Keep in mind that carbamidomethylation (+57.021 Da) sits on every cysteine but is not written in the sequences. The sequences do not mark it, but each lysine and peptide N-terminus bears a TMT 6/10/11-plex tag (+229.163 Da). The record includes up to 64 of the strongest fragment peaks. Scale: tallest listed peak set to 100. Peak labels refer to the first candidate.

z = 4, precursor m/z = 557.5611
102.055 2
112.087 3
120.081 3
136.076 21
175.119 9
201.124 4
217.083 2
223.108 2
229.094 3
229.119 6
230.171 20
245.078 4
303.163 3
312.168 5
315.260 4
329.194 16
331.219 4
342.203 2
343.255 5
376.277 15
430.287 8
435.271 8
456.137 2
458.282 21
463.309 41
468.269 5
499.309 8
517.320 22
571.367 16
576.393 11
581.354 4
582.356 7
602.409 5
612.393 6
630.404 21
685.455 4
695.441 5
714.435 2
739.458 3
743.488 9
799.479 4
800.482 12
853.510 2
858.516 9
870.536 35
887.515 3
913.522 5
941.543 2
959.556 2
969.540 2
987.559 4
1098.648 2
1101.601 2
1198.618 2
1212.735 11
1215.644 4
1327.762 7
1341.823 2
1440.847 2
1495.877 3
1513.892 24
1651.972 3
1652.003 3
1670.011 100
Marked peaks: 376.28 (y1), 463.31 (y2), 576.39 (y3), 739.46 (y4), 913.52 (y6), 331.22 (b1), 430.29 (b2), 517.32 (b3), 630.40 (b4), 743.49 (b5), 858.52 (b6), 987.56 (b7), 1101.60 (b8), 1215.64 (b9), 499.31 (b3-18), 612.39 (b4-18), 969.54 (b7-18), 1198.62 (b9-17), 602.41 (a4), 342.20 (internal-LLD), 102.06 (imm. E), 136.08 (imm. Y), 230.17 (whole tag)
Candidates:
* TVSLLDENNVSSYLSK	very high
Modifications: only the fixed ones; Mass error: +0.2 ppm; Protein match: DNA-dependent protein kinase catalytic subunit (PRKDC, P78527); Protein positions: 3303-3318; Protein's organism: Homo sapiens

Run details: In terms of species, the sample is from Homo sapiens. Sample conditions: strain: iPSC line with NKX2-1 GFP and SFTPC tdTomato reporters; material: iPSC-derived alveolar epithelial type 2 cells; genotype: doxycycline-inducible KRAS G12D in AAVS1; extract: whole proteome; tmt mix: doxycycline vs vehicle. The proteins were cleaved with trypsin. Mass spectrometer used: Q Exactive HF-X. Note that fragments of known charge are reported as if singly charged.